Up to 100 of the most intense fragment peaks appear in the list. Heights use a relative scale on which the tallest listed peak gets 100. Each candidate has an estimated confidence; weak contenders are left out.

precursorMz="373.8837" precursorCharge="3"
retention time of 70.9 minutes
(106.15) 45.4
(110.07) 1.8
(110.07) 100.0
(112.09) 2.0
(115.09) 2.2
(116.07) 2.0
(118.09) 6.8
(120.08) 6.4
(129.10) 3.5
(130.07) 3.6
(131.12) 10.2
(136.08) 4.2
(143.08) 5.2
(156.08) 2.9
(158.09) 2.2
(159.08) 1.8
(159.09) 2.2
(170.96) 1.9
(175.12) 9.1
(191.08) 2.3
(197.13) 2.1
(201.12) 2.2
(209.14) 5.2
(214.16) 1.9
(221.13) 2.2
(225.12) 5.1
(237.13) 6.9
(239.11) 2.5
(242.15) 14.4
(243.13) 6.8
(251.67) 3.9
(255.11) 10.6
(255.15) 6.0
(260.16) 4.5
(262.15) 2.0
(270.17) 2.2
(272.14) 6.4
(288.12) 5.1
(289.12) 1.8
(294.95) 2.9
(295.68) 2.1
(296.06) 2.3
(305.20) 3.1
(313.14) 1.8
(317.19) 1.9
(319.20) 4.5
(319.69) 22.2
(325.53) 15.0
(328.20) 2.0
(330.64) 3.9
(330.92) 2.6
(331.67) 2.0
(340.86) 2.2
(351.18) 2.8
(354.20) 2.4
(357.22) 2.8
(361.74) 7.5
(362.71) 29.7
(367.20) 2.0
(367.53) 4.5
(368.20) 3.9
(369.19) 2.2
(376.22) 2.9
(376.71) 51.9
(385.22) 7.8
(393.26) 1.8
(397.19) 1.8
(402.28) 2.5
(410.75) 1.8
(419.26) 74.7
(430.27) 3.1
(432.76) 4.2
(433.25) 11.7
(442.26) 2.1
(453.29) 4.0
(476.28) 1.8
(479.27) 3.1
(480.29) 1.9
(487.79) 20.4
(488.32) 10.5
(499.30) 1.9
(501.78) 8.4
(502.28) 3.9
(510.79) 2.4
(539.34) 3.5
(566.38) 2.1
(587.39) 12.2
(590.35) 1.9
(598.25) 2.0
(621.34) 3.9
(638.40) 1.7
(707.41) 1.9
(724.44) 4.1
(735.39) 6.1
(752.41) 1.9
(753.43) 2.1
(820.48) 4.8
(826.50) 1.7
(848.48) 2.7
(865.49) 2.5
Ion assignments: 118.09 (y1 +V), 255.15 (y2 +H), 272.14 (b2 +DR), 385.22 (b3 +L), 319.69 (b5++ +PR), 752.41 (b6 +N), 376.71 (b6++), 865.49 (b7 +I), 433.25 (b7++), 501.78 (b8++ +H), 237.13 (y2-H2O), 255.11 (b2-NH3), 368.20 (b3-NH3), 621.34 (b5-NH3), 735.39 (b6-NH3), 848.48 (b7-NH3), 357.22 (a3), 110.07 (immonium H), 112.09 (immonium R-NH3)
Likeliest peptide: DRLPRNIHV - confident
Calculated monoisotopic mass: 1118.6309 Da
Explained intensity: 37%
Source protein: TPR and ankyrin repeat-containing protein 1 (TRANK1, O15050)
Residues: 150-158
Measured neutral mass: 1118.629 Da
Residues whose order the peaks leave open: D1-R2, P4-R5

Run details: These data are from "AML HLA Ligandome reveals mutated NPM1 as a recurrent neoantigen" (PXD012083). Material from Homo sapiens was analysed. The study profiles HLA class I and class II (HLA-DR) ligandomes of primary acute myeloid leukemia tumor samples and two AML cell lines to look for endogenous neoantigens from recurrent shared mutations such as NPM1. Thirteen patient PBMC samples were each measured three times with complementary acquisition methods on an Orbitrap Elite, and the cell lines were measured on a Fusion Lumos. Conditions of this sample: material: peripheral blood mononuclear cells; clinical group: acute myeloid leukemia; extract: HLA-bound peptides (immunoprecipitation). Digestion protocol: none (no protease). Precursors were fragmented using HCD.